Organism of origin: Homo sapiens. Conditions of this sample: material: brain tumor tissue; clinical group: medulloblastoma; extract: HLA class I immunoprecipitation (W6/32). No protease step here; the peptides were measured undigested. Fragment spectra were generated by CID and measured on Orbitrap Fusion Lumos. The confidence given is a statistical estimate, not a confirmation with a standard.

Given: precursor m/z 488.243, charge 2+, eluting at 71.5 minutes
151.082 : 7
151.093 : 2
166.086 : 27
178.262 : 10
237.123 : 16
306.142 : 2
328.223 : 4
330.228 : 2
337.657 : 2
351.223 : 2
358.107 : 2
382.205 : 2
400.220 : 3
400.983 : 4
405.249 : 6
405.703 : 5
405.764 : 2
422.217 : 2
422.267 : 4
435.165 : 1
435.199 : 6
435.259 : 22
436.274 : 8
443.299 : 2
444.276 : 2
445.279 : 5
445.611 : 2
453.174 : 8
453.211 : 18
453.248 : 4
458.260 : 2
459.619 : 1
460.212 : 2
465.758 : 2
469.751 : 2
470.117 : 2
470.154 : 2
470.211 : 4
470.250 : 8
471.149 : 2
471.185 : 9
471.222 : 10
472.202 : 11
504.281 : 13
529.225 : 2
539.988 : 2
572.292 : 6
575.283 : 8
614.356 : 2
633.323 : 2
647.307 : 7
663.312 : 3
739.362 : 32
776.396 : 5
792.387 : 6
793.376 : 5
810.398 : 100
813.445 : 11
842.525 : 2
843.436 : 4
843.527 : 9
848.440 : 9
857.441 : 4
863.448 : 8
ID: NIDEGPLAF (firm, 99%)
Modified residues: none
Chemical formula: C44H66N10O15
Calculated monoisotopic mass: 974.4709 Da
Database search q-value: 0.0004
Protein match: ATP-dependent RNA helicase A (DHX9, Q08211)
Species: Homo sapiens
Order taken from the database: N1-D3, P6-L7
What each peak is:
151.082 : 7 none
151.093 : 2 none
166.086 : 27 y1
178.262 : 10 none
237.123 : 16 y2
306.142 : 2 none
328.223 : 4 none
330.228 : 2 none
337.657 : 2 none
351.223 : 2 none
358.107 : 2 none
382.205 : 2 none
400.220 : 3 none
400.983 : 4 none
405.249 : 6 none
405.703 : 5 none
405.764 : 2 none
422.217 : 2 none
422.267 : 4 none
435.165 : 1 none
435.199 : 6 none
435.259 : 22 none
436.274 : 8 none
443.299 : 2 none
444.276 : 2 none
445.279 : 5 none
445.611 : 2 none
453.174 : 8 none
453.211 : 18 none
453.248 : 4 none
458.260 : 2 none
459.619 : 1 none
460.212 : 2 none
465.758 : 2 none
469.751 : 2 none
470.117 : 2 none
470.154 : 2 none
470.211 : 4 none
470.250 : 8 none
471.149 : 2 none
471.185 : 9 none
471.222 : 10 none
472.202 : 11 b4
504.281 : 13 y5
529.225 : 2 b5
539.988 : 2 none
572.292 : 6 none
575.283 : 8 none
614.356 : 2 none
633.323 : 2 y6
647.307 : 7 none
663.312 : 3 none
739.362 : 32 b7
776.396 : 5 none
792.387 : 6 b8-H2O
793.376 : 5 b8-NH3
810.398 : 100 b8
813.445 : 11 none
842.525 : 2 none
843.436 : 4 none
843.527 : 9 none
848.440 : 9 none
857.441 : 4 none
863.448 : 8 none